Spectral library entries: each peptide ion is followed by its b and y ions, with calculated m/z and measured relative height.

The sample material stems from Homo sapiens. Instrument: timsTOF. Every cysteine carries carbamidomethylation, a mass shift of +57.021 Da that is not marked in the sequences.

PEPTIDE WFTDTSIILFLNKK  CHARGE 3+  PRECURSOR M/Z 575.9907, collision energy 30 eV
275.21 / 618 (y(2)), 325.21 / 693 (y(5)^2), 381.75 / 953 (y(6)^2), 389.25 / 289 (y(3)), 435.20 / 664 (b(3)), 438.29 / 600 (y(7)^2)
494.83 / 930 (y(8)^2), 502.33 / 999 (y(4)), 538.35 / 779 (y(9)^2), 550.23 / 283 (b(4)), 588.87 / 554 (y(10)^2), 646.38 / 866 (y(11)^2)
649.40 / 323 (y(5)), 696.91 / 375 (y(12)^2), 738.31 / 243 (b(6)), 762.49 / 791 (y(6)), 770.44 / 647 (y(13)^2), 851.39 / 237 (b(7))
875.57 / 375 (y(7)), 988.66 / 156 (y(8)), 1075.69 / 318 (y(9)), 1291.76 / 214 (y(11))

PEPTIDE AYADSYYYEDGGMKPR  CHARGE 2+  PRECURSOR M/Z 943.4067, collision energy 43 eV
272.17 / 447 (y(2)), 400.27 / 581 (y(3)), 421.17 / 343 (b(4)), 508.20 / 424 (b(5)), 531.31 / 999 (y(4)), 645.35 / 581 (y(6))
671.27 / 389 (b(6)), 760.38 / 343 (y(7)), 834.33 / 360 (b(7)), 889.42 / 505 (y(8)), 1052.48 / 163 (y(9)), 1126.44 / 383 (b(9))
1215.55 / 645 (y(10)), 1378.61 / 296 (y(11)), 1465.64 / 192 (y(12)), 1486.55 / 151 (b(13)), 1580.67 / 192 (y(13))

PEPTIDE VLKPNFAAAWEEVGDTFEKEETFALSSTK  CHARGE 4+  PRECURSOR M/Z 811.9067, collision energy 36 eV
335.19 / 210 (y(3)), 341.25 / 241 (b(3)), 350.21 / 439 (b(6)^2), 385.73 / 407 (b(7)^2), 421.25 / 598 (b(8)^2), 422.22 / 288 (y(4))
427.73 / 467 (y(8)^2), 456.77 / 360 (b(9)^2), 535.31 / 103 (y(5)), 549.81 / 558 (b(10)^2), 552.35 / 222 (b(5)), 556.78 / 291 (y(10)^2)
606.35 / 370 (y(6)), 614.33 / 185 (b(11)^2), 620.82 / 204 (y(11)^2), 678.85 / 282 (b(12)^2), 685.35 / 200 (y(12)^2), 699.42 / 263 (b(6))
753.41 / 326 (y(7)), 756.90 / 103 (b(14)^2), 758.88 / 439 (y(13)^2), 770.46 / 250 (b(7)), 809.40 / 335 (y(14)^2), 841.49 / 175 (b(8))
854.46 / 182 (y(8)), 864.93 / 103 (b(16)^2), 866.92 / 229 (y(15)^2), 895.43 / 489 (y(16)^2), 912.53 / 485 (b(9)), 944.96 / 999 (y(17)^2)
983.50 / 138 (y(9)), 1009.48 / 244 (y(18)^2), 1074.01 / 485 (y(19)^2), 1098.61 / 97 (b(10)), 1112.55 / 91 (y(10)), 1131.56 / 75 (b(20)^2)
1167.04 / 254 (y(20)^2), 1196.08 / 351 (b(21)^2), 1202.56 / 360 (y(21)^2), 1227.65 / 197 (b(11)), 1238.08 / 169 (y(22)^2), 1240.64 / 157 (y(11))
1246.60 / 150 (b(22)^2), 1356.69 / 188 (b(12))

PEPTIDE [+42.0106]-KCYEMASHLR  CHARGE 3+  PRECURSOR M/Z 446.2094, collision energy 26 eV
288.20 / 361 (y(2)), 292.17 / 461 (y(5)^2), 331.14 / 457 (b(2)), 425.26 / 311 (y(3)), 494.21 / 680 (b(3)), 503.74 / 330 (y(8)^2)
512.29 / 999 (y(4)), 583.33 / 884 (y(5)), 583.76 / 238 (y(9)^2), 623.25 / 484 (b(4)), 714.37 / 250 (y(6)), 754.29 / 799 (b(5))
825.33 / 384 (b(6)), 843.41 / 323 (y(7)), 1006.48 / 204 (y(8))

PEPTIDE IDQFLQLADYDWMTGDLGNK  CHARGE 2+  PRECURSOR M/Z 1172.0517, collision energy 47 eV
318.18 / 536 (y(3)), 357.18 / 536 (b(3)), 431.26 / 815 (y(4)), 504.25 / 719 (b(4)), 603.31 / 695 (y(6)), 617.33 / 703 (b(5))
704.36 / 695 (y(7)), 745.39 / 631 (b(6)), 835.40 / 408 (y(8)), 858.47 / 919 (b(7)), 929.51 / 431 (b(8)), 1021.48 / 431 (y(9))
1044.54 / 448 (b(9)), 1136.50 / 519 (y(10)), 1207.60 / 256 (b(10)), 1322.63 / 999 (b(11)), 1414.59 / 488 (y(12)), 1639.75 / 216 (b(13))

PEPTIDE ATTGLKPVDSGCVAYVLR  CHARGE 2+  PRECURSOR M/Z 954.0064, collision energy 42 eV
444.25 / 533 (b(5)), 621.37 / 977 (y(5)), 720.44 / 355 (y(6)), 883.49 / 999 (b(9)), 1024.52 / 389 (y(9)), 1335.67 / 621 (y(12))

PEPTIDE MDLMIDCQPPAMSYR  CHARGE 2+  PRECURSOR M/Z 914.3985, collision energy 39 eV
247.07 / 506 (b(2)), 338.18 / 357 (y(2)), 360.16 / 463 (b(3)), 425.21 / 213 (y(3)), 491.20 / 999 (b(4)), 556.25 / 417 (y(4))
604.28 / 302 (b(5)), 627.29 / 247 (y(5)), 719.31 / 327 (b(6)), 724.34 / 387 (y(6)), 821.40 / 493 (y(7)), 879.34 / 238 (b(7))
949.46 / 217 (y(8)), 1007.40 / 153 (b(8)), 1104.45 / 221 (b(9)), 1109.49 / 149 (y(9)), 1224.51 / 442 (y(10)), 1272.54 / 230 (b(11))
1337.60 / 157 (y(11)), 1403.58 / 217 (b(12))

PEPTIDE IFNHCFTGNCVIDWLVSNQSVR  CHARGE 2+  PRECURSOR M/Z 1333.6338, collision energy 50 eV
603.32 / 999 (y(5)), 672.29 / 642 (b(5)), 789.42 / 469 (y(7)), 819.36 / 683 (b(6)), 1088.58 / 581 (y(9)), 1203.61 / 856 (y(10))
1251.50 / 612 (b(10)), 1575.79 / 224 (y(13))

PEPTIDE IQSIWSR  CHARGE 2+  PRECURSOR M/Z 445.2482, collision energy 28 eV
242.15 / 153 (b(2)), 262.15 / 79 (y(2)), 329.18 / 129 (b(3)), 442.27 / 55 (b(4)), 448.23 / 48 (y(3)), 561.31 / 399 (y(4))
648.35 / 999 (y(5)), 776.40 / 187 (y(6))

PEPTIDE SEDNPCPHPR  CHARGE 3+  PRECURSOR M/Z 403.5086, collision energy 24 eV
272.17 / 932 (y(2)), 332.11 / 891 (b(3)), 382.19 / 999 (y(6)^2), 409.23 / 350 (y(3)), 506.28 / 350 (y(4)), 666.31 / 616 (y(5))
763.37 / 649 (y(6))

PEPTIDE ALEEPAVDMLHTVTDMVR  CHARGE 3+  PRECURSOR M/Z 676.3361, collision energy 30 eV
274.19 / 29 (y(2)), 314.17 / 73 (b(3)), 405.23 / 45 (y(3)), 443.21 / 328 (b(4)), 479.74 / 59 (y(8)^2), 520.25 / 51 (y(4))
536.28 / 102 (y(9)^2), 540.27 / 38 (b(5)), 601.80 / 118 (y(10)^2), 611.30 / 60 (b(6)), 621.30 / 62 (y(5)), 659.32 / 170 (y(11)^2)
703.85 / 71 (b(13)^2), 708.85 / 91 (y(12)^2), 710.37 / 38 (b(7)), 720.37 / 29 (y(6)), 744.37 / 134 (y(13)^2), 792.90 / 999 (y(14)^2)
821.42 / 41 (y(7)), 825.40 / 16 (b(8)), 857.42 / 470 (y(15)^2), 921.94 / 502 (y(16)^2), 956.44 / 46 (b(9)), 958.48 / 155 (y(8))
978.48 / 68 (y(17)^2), 1071.56 / 154 (y(9)), 1202.60 / 75 (y(10)), 1317.63 / 69 (y(11))

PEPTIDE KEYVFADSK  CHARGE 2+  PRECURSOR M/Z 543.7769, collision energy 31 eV
234.14 / 565 (y(2)), 258.14 / 378 (b(2)), 349.17 / 300 (y(3)), 420.21 / 413 (y(4)), 421.21 / 282 (b(3)), 520.28 / 282 (b(4))
567.28 / 400 (y(5)), 666.35 / 500 (y(6)), 667.34 / 317 (b(5)), 738.38 / 217 (b(6)), 829.41 / 999 (y(7)), 853.41 / 964 (b(7))
940.44 / 604 (b(8)), 958.45 / 261 (y(8))

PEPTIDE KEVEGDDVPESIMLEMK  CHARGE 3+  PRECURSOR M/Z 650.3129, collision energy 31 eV
326.16 / 289 (y(5)^2), 357.21 / 117 (b(3)), 407.20 / 69 (y(3)), 485.23 / 155 (b(9)^2), 486.26 / 188 (b(4)), 520.28 / 192 (y(4))
539.27 / 999 (y(9)^2), 543.28 / 117 (b(5)), 593.27 / 144 (b(11)^2), 649.81 / 188 (b(12)^2), 651.32 / 117 (y(5)), 658.30 / 242 (b(6))
764.40 / 155 (y(6)), 773.33 / 372 (b(7)), 851.44 / 169 (y(7)), 872.40 / 627 (b(8)), 980.48 / 144 (y(8)), 1077.53 / 276 (y(9))
1098.49 / 196 (b(10)), 1185.53 / 77 (b(11)), 1298.61 / 69 (b(12))

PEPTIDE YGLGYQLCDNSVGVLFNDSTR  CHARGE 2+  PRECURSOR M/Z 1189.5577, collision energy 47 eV
276.17 / 999 (y(2)), 363.20 / 979 (y(3)), 478.23 / 898 (y(4)), 682.32 / 675 (b(6)), 739.34 / 472 (y(6)), 795.40 / 223 (b(7))
852.42 / 371 (y(7)), 955.43 / 263 (b(8)), 1008.51 / 554 (y(9)), 1070.46 / 338 (b(9)), 1107.58 / 236 (y(10)), 1271.54 / 635 (b(11))
1308.65 / 297 (y(12)), 1370.60 / 364 (b(12))